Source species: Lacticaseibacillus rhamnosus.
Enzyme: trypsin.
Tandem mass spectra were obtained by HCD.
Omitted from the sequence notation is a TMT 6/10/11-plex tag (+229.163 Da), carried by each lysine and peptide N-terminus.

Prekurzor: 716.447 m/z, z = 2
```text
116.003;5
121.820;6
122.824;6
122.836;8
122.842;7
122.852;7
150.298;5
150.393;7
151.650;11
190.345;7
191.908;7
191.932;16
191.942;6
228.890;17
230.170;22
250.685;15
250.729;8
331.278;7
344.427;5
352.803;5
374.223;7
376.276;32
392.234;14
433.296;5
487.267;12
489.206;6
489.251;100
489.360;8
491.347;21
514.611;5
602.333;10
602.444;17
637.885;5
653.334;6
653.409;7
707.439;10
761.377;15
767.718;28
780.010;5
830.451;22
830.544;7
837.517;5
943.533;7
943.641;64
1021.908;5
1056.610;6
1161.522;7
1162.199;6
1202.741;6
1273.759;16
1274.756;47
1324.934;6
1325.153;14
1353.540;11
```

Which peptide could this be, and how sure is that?
SGN[Deamidated]LLDLLK [confident]

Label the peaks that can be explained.
376.276 [y1]; 489.360 [y2]; 602.444 [y3]; 830.544 [y5]; 943.641 [y6]; 374.223 [b2]; 489.251 [b3]; 602.333 [b4]; 830.451 [b6]; 943.533 [b7]; 1056.610 [b8]; 707.439 [precursor-H2O 2+]; 230.170 [tag ion]

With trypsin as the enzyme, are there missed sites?
There are none.

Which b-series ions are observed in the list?
b2, b3, b4, b6, b7 and b8.